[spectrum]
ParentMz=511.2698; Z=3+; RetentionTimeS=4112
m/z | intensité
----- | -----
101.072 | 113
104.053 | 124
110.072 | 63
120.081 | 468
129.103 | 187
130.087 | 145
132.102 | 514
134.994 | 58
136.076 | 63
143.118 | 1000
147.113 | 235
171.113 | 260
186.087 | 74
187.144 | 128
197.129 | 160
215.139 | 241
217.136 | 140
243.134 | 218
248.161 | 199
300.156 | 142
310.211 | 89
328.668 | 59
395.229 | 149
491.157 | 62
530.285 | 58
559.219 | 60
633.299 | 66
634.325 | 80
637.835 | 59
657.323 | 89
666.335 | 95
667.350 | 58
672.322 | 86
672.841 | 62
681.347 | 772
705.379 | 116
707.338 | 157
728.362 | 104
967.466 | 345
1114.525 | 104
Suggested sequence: AVSYRQVAFDFTK
Est. probability: 99%
Mods: none
Molecular formula: C71H106N18O20
Theoretical neutral mass: 1530.7831 Da
Precursor mass error: +2.9 ppm
Matched intensity: 54%
Cleavages seen: 7 of 12
Source protein: Phosphatidylinositol-binding clathrin assembly protein (Picalm, Q7M6Y3)
Residues: 135-147
Protein's organism: Mus musculus
Measured neutral mass: 1530.788 Da
What each peak is: y1 = 147.113; y2 = 248.161; y3 = 395.229; y5 = 657.323; y6 = 728.362; y10 2+ = 637.835; y11 2+ = 681.347; b2 = 171.113; y1-H2O = 129.103; y1-NH3 = 130.087; y11-NH3 2+ = 672.841; a2 = 143.118; immonium Q = 101.072; immonium F = 120.081; immonium Y = 136.076

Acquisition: The sample under study is from Mus musculus. The sample: strain: C57BL/10J; extract: SDS lysate, MED FASP LysC and trypsin digest. Protein cleavage by trypsin. Tandem mass spectra were obtained on Q Exactive HF by means of HCD fragmentation.